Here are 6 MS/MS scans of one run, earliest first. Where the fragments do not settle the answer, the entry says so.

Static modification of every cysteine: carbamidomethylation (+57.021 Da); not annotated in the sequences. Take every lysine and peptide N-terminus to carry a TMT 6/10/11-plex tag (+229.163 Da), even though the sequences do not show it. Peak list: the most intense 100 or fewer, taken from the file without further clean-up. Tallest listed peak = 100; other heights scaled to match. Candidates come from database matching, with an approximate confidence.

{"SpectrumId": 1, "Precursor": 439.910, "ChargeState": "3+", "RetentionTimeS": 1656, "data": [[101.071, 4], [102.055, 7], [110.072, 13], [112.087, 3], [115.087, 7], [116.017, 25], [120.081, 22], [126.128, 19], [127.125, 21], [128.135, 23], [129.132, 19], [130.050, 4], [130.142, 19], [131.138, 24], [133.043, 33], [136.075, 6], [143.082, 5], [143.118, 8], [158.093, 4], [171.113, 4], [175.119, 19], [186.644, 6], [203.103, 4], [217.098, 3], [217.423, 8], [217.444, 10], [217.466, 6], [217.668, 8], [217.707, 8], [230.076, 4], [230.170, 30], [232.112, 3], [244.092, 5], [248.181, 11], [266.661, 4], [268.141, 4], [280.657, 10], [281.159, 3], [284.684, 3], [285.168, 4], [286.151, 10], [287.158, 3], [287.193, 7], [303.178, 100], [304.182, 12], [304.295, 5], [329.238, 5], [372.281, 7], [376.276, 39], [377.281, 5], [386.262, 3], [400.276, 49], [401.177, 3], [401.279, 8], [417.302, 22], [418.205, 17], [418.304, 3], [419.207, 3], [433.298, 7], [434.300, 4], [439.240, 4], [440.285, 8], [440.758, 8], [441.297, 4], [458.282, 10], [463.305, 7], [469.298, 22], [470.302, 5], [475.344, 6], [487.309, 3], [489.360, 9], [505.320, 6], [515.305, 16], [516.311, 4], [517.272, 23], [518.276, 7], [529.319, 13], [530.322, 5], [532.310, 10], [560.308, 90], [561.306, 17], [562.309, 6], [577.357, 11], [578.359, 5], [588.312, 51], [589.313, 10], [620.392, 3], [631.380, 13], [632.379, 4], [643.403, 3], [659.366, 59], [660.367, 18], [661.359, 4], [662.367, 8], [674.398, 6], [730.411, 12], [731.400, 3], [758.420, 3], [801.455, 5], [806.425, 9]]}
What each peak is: 101.071 is imm(Q), 112.087 is imm(R-NH3), 115.087 is int(AA-CO), 126.128 is reporter, 127.125 is reporter, 128.135 is reporter, 129.132 is reporter, 130.142 is reporter, 131.138 is reporter, 133.043 is imm(C(cam)), 143.082 is int(AA), 143.118 is int(VA-CO), 158.093 is y1-NH3, 171.113 is int(VA), 175.119 is y1, 230.170 is cleaved tag, 244.092 is int(DQ), 285.168 is y2-H2O, 286.151 is y2-NH3, 287.193 is b1, 303.178 is y2, 304.182 is y2+i, 372.281 is a2, 400.276 is b2, 401.177 is y3-NH3, 401.279 is b2+i, 418.205 is y3, 419.207 is y3+i, 517.272 is y4, 518.276 is y4+i, 532.310 is a3, 560.308 is b3, 561.306 is b3+i, 562.309 is b3+2i, 588.312 is y5, 589.313 is y5+i, 631.380 is a4, 632.379 is a4+i, 659.366 is b4, 660.367 is b4+i, 730.411 is b5, 758.420 is y7, 801.455 is b6
Proposed peptide: GICVAAVDQR 99%
Modified residues: only the fixed ones | Elemental formula: C52[13C]4H97N16[15N]O17S | Calculated monoisotopic mass: 1316.7074 Da

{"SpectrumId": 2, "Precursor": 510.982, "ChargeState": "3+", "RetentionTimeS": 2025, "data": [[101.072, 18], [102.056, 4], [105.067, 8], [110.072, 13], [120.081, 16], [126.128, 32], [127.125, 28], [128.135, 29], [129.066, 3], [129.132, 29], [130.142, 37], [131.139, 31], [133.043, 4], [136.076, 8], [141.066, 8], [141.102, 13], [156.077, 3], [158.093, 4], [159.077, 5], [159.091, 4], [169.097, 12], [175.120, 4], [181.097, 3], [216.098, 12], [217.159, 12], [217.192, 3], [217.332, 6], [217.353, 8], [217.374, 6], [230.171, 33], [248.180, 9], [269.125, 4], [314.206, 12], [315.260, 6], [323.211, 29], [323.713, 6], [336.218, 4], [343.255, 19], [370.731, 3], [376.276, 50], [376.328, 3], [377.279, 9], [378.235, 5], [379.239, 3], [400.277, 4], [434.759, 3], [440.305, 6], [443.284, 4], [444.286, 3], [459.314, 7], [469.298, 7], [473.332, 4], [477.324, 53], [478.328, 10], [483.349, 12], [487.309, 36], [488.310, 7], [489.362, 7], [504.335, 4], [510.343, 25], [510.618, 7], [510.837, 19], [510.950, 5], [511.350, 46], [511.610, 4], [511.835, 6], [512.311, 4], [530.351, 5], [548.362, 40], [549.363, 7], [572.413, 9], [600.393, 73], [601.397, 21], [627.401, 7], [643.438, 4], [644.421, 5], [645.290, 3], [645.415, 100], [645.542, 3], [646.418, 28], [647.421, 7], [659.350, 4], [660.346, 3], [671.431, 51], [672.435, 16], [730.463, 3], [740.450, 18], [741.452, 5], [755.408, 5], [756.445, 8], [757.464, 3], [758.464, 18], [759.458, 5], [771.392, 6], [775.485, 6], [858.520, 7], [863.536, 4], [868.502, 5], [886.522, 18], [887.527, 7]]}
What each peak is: 101.072 is imm(Q), 126.128 is reporter, 127.125 is reporter, 128.135 is reporter, 129.132 is reporter, 130.142 is reporter, 131.139 is reporter, 141.066 is int(AS-H2O), 141.102 is int(PA-CO), 159.077 is int(AS), 169.097 is int(PA), 216.098 is int(SQ), 230.171 is cleaved tag, 314.206 is y4-H2O^2, 315.260 is a1, 323.211 is y4^2, 323.713 is y4^2+i, 343.255 is b1, 376.276 is y1, 377.279 is y1+i, 378.235 is y5-H2O^2, 400.277 is b2, 459.314 is a3, 469.298 is b3-H2O, 477.324 is y2, 478.328 is y2+i, 487.309 is b3, 488.310 is b3+i, 530.351 is y3-H2O, 548.362 is y3, 549.363 is y3+i, 600.393 is b4, 601.397 is b4+i, 627.401 is y4-H2O, 643.438 is a5, 645.415 is y4, 646.418 is y4+i, 647.421 is y4+2i, 671.431 is b5, 672.435 is b5+i, 730.463 is a6, 740.450 is b6-H2O, 741.452 is b6-H2O+i, 756.445 is y5-NH3, 758.464 is b6, 886.522 is b7, 887.527 is b7+i
Proposed peptide: LGSLASQPATK 99%
Modified residues: only the fixed ones | Elemental formula: C62[13C]8H121N15[15N]2O20 | Calculated monoisotopic mass: 1529.9183 Da

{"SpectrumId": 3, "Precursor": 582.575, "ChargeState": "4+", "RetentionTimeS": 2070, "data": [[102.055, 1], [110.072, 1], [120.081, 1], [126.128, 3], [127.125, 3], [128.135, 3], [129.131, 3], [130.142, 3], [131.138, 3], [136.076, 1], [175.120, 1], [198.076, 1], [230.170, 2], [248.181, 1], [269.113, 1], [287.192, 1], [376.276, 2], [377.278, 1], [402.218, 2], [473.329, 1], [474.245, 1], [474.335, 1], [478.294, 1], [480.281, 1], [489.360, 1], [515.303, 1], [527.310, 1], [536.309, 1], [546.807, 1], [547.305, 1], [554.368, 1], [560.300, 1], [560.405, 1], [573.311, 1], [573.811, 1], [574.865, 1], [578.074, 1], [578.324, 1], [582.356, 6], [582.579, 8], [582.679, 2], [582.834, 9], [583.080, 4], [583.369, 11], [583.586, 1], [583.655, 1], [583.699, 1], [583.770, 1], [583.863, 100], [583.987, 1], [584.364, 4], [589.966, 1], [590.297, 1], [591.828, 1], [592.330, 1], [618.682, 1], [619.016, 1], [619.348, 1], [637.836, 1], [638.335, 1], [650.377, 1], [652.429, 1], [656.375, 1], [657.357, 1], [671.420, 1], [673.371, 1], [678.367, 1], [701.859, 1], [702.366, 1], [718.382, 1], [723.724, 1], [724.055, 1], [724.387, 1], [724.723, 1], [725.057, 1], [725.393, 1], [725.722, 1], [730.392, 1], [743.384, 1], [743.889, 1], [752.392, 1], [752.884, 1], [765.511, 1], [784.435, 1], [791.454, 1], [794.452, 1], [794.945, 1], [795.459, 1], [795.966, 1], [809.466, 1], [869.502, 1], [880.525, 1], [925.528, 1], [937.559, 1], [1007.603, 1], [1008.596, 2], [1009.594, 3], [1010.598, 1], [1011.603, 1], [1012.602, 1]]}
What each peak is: 102.055 is imm(E), 126.128 is reporter, 127.125 is reporter, 128.135 is reporter, 129.131 is reporter, 130.142 is reporter, 131.138 is reporter, 230.170 is cleaved tag, 376.276 is y1, 377.278 is y1+i, 474.245 is b2, 480.281 is b4^2, 489.360 is y2, 527.310 is y7^2, 560.405 is y3, 573.311 is b6^2, 573.811 is b6^2+i, 578.074 is precursor-H2O^4, 578.324 is precursor-NH3^4, 591.828 is y8^2, 592.330 is y8^2+i, 618.682 is y12^3, 619.016 is y12^3+i, 619.348 is y12^3+2i, 637.836 is b7^2, 638.335 is b7^2+i, 673.371 is int(KGEE), 701.859 is b8^2, 702.366 is b8^2+i, 743.384 is b9-H2O^2, 743.889 is b9-H2O^2+i, 752.392 is b9^2
Proposed peptide: EDQKGEEQTIEALK and a sodium ion in place of a proton (+21.982 Da), position not fixed by the fragments 90%

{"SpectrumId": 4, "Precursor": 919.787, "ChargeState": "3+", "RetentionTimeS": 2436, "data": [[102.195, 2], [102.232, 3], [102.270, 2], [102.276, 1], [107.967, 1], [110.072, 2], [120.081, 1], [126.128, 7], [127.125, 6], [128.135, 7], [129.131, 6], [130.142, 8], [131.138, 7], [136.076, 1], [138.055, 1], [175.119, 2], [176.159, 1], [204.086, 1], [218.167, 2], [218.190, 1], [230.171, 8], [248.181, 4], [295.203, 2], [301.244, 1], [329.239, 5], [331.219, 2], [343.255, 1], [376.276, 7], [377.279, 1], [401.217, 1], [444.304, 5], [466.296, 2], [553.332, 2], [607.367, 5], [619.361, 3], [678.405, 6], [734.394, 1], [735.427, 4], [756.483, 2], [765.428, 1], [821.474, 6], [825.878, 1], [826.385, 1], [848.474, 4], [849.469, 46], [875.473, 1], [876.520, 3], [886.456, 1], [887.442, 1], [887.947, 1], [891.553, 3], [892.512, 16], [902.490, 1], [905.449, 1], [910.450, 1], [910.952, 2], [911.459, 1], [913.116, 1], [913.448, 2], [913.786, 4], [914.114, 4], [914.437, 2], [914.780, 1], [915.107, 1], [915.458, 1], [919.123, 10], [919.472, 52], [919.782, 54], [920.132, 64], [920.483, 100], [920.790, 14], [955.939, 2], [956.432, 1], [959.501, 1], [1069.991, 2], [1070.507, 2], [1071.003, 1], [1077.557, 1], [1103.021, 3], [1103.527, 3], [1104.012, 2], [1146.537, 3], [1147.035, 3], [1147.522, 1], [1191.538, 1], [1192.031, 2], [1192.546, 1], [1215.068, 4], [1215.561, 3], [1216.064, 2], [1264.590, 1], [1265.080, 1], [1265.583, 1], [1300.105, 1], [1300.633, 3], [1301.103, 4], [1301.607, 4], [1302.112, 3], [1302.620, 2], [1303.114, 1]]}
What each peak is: 110.072 is imm(H), 126.128 is reporter, 127.125 is reporter, 128.135 is reporter, 129.131 is reporter, 130.142 is reporter, 131.138 is reporter, 136.076 is imm(Y), 230.171 is cleaved tag, 301.244 is a1, 329.239 is b1, 376.276 is y1, 377.279 is y1+i, 466.296 is b2, 553.332 is b3, 619.361 is y3, 734.394 is y4, 825.878 is y11^2, 826.385 is y11^2+i, 913.786 is precursor-H2O^3, 914.114 is precursor-H2O^3+i, 919.782 is precursor^3, 955.939 is b15^2, 959.501 is y6-NH3, 1069.991 is b17^2, 1077.557 is y7, 1103.021 is y17^2, 1103.527 is y17^2+i, 1146.537 is y18^2, 1147.035 is y18^2+i, 1191.538 is b19^2, 1192.031 is b19^2+i, 1215.068 is y19^2, 1215.561 is y19^2+i, 1216.064 is y19^2+2i
Proposed peptide: VHSPSGALEECYVTEIDQDK and a sodium ion in place of a proton (+21.982 Da), position not fixed by the fragments 90%

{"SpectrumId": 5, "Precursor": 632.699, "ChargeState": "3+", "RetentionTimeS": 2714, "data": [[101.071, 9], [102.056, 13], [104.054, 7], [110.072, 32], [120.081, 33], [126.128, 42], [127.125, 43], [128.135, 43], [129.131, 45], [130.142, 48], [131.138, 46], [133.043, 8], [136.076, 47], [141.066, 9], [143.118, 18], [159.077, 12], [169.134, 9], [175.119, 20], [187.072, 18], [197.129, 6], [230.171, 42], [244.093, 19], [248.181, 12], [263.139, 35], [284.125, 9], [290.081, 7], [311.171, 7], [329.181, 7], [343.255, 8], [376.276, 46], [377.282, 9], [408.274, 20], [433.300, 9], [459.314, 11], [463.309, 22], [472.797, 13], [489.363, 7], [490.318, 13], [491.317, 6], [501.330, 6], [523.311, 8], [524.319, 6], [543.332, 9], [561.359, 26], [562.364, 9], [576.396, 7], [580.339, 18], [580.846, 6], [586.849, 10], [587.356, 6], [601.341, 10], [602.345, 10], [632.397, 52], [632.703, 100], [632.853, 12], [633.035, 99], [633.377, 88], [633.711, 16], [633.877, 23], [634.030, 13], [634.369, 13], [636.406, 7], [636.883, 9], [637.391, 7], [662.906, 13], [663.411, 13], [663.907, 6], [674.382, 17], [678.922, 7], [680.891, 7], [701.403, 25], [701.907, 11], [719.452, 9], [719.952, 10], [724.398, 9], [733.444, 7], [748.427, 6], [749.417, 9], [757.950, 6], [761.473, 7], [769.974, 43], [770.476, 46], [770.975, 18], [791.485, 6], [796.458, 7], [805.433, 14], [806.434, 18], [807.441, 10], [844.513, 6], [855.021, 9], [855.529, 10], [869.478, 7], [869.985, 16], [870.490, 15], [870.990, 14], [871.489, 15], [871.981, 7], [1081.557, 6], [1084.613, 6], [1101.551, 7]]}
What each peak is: 102.056 is imm(E), 120.081 is imm(F), 126.128 is reporter, 127.125 is reporter, 128.135 is reporter, 129.131 is reporter, 130.142 is reporter, 131.138 is reporter, 175.119 is y1, 230.171 is cleaved tag, 343.255 is b1, 408.274 is b3^2, 472.797 is b4^2, 586.849 is b6^2, 587.356 is b6^2+i, 632.703 is precursor^3, 633.035 is precursor^3+i, 680.891 is b8^2, 724.398 is y6, 1081.557 is y9
Proposed peptide: IKN[Deamidated]EIDSTLTFR 65%

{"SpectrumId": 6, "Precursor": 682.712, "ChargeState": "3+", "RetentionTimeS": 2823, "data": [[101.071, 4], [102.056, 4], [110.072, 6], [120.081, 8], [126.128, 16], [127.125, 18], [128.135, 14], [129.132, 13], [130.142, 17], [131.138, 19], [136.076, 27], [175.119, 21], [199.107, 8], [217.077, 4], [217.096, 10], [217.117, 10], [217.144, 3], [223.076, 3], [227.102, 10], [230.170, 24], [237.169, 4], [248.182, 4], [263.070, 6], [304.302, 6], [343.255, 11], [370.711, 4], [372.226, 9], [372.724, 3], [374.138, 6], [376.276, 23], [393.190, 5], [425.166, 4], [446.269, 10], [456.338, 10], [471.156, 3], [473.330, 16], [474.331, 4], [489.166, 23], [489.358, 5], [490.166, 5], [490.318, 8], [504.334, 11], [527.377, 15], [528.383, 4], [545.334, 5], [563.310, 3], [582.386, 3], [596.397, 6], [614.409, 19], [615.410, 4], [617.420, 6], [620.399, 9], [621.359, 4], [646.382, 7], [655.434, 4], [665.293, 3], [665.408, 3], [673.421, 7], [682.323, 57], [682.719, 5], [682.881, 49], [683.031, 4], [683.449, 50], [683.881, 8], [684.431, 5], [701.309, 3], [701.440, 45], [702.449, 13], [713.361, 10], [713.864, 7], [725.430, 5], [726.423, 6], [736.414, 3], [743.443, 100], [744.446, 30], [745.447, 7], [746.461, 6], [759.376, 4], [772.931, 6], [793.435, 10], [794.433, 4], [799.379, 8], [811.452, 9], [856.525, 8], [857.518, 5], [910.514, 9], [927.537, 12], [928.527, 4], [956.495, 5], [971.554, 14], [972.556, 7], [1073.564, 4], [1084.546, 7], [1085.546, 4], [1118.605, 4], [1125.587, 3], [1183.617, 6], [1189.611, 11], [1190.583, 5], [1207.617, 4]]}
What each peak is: 102.056 is imm(E), 126.128 is reporter, 127.125 is reporter, 128.135 is reporter, 129.132 is reporter, 130.142 is reporter, 131.138 is reporter, 175.119 is y1, 199.107 is int(PT), 227.102 is int(PE), 230.170 is cleaved tag, 263.070 is int(M[Oxidation]D), 343.255 is b1, 372.226 is y7^2, 372.724 is y7^2+i, 374.138 is int(PEM[Oxidation]), 446.269 is y4, 456.338 is b2, 489.166 is int(PEM[Oxidation]D), 490.166 is int(PEM[Oxidation]D)+i, 527.377 is b3, 528.383 is b3+i, 596.397 is b4-H2O, 614.409 is b4, 615.410 is b4+i, 701.440 is b5, 702.449 is b5+i, 725.430 is y7-H2O, 726.423 is y7-NH3, 743.443 is y7, 744.446 is y7+i, 745.447 is y7+2i, 856.525 is y8, 927.537 is b7, 971.554 is y9, 972.556 is y9+i, 1189.611 is b9
Proposed peptide: IIASSPEM[Oxidation]DLPTVSALR at M+1 99%
Modified residues: oxidation on M8 | Elemental formula: C86[13C]4H154N21[15N]O29S | Calculated monoisotopic mass: 2044.1077 Da

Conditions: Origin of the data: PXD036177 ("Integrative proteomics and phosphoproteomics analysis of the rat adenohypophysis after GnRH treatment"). The biological source of the sample is Rattus norvegicus. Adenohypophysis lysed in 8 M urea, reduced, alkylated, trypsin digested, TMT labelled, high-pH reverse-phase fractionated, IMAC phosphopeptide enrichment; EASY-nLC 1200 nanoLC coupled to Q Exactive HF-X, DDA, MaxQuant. Recorded for this sample: material: adenohypophysis; multiplexed conditions: negative control and GnRH (gonadorelin) treated. The proteins underwent trypsin digestion. Fragmentation used: HCD.